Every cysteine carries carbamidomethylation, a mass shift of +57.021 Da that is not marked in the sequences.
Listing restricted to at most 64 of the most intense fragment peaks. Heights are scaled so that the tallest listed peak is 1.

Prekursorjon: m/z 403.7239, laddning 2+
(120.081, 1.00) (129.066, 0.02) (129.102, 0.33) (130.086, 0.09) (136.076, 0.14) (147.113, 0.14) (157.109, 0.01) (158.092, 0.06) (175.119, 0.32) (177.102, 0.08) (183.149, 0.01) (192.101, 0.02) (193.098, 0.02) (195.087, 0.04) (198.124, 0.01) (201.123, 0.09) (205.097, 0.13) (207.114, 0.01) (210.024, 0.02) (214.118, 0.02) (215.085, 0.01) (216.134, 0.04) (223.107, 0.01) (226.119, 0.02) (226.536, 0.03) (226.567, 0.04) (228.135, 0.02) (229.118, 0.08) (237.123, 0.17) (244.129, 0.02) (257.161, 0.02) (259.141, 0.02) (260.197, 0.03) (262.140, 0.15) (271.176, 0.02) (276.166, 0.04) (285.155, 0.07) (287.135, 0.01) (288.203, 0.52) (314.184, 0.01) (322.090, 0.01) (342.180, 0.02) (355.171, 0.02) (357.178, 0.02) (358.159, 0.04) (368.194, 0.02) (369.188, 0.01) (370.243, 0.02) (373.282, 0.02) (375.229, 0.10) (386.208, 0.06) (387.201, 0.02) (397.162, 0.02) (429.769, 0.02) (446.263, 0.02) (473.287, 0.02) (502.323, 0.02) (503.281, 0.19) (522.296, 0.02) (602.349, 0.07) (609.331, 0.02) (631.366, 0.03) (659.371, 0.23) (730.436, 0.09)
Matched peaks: 147.11 is y1 +K, 262.14 is y2 +D, 375.23 is y3 +I, 446.26 is y4 +A, 503.28 is y5 +G, 602.35 is y6 +V, 659.37 is y7 +G, 205.10 is b2 +FG, 129.10 is y1-H2O, 130.09 is y1-NH3, 244.13 is y2-H2O, 177.10 is a2, 276.17 is a3, 129.07 is int GA, 201.12 is int ID-CO, 214.12 is int GVG, 228.14 is int VGA, 229.12 is int ID, 285.16 is int GVGA, 357.18 is int GAID, 120.08 is imm(F)
Rank 1: FGVGAIDK (99%)
PTMs: none; Molecular formula: C37H59N9O11; Calculated mass: 805.4334 Da; Error: -0.2 ppm; Backbone bonds with an ion: 7 of 7; Protein match: Alcohol dehydrogenase, class IV (Ferpe_1767, H9UE77); Organism: Fervidobacterium pennivorans; Neutral mass: 805.433 Da; Termini: one end was not made by the enzyme

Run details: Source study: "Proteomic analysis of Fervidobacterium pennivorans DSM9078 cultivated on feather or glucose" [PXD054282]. Source species: Fervidobacterium pennivorans DSM 9078. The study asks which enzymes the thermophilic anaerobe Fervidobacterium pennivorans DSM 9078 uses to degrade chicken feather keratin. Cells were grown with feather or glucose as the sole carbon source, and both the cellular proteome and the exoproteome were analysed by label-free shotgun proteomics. The sample: strain: DSM 9078; genome: CP003260. The enzyme used for digestion was trypsin. The instrument was Orbitrap Exploris 480.